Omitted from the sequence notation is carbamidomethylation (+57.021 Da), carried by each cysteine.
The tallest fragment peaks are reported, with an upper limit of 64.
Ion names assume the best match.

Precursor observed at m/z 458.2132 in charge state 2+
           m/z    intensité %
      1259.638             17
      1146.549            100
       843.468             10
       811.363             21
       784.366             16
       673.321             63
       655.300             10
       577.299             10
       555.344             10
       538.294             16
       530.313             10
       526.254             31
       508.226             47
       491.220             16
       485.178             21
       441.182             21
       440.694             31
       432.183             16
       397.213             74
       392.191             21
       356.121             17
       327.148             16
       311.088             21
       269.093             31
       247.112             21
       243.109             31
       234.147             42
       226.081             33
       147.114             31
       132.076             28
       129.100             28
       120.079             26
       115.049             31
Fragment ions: 120.079 -> imm(F), 147.114 -> y(1), 226.081 -> b(2)-17, 234.147 -> y(2), 243.109 -> b(2), 392.191 -> y(6)-18^2, 397.213 -> y(3), 526.254 -> y(4), 655.300 -> y(5)-18, 673.321 -> y(5), 784.366 -> y(6)-17
Proposed peptides:
1) NQFEYSK [0.99]
Calculated mass: 914.4134 Da; Precursor mass error: -1.7 ppm; Explained intensity: 41%; Bonds covered: 5 of 6; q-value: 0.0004

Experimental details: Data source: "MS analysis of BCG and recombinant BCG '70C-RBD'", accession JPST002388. Recorded for this sample: organism: Mycobacterium bovis BCG; medium: Sauton medium; extract: SDS-PAGE gel band, in-gel trypsin digest. The digesting enzyme was trypsin. The data come from TripleTOF 5600.